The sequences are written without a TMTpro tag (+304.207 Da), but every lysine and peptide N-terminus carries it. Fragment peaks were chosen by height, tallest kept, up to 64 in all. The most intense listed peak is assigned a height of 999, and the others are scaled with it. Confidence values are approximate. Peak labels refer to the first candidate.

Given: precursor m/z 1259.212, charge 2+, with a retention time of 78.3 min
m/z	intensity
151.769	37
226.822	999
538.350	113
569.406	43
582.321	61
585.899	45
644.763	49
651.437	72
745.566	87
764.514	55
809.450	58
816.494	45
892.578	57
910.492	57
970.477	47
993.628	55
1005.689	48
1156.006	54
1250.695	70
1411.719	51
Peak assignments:
* 538.350 = y2
* 651.437 = y3
* 1250.695 = parent-NH3++
* 582.321 = b2
* 809.450 = b4
* 892.578 = y6
* 910.492 = b5
* 993.628 = y7
* 764.514 = y4
* 1411.719 = b10
Putative IDs:
1. YNLNTTANSQLTGALLSK | very strong
Modified residues: only the fixed ones | Calculated mass: 2516.4095 Da | Explained intensity: 31% | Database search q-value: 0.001 | Species: Bdellovibrio bacteriovorus | Order not shown by the fragments: Y1-N2, L3-N4, T6-Q10, G13-A14, S17-K18

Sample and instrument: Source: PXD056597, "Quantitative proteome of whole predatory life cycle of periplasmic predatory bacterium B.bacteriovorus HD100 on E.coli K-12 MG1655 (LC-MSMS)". Source species: Bdellovibrio bacteriovorus HD100. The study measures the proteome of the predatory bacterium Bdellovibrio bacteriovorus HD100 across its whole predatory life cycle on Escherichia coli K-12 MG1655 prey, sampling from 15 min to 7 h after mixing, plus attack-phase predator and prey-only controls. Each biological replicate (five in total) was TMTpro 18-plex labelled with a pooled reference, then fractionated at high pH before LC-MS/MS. The sample: strain: HD100 and K-12 MG1655; material: cell pellet; genotype: wild type; medium: Ca/HEPES buffer. The digest was prepared with trypsin. Spectrometer: Orbitrap Fusion Lumos.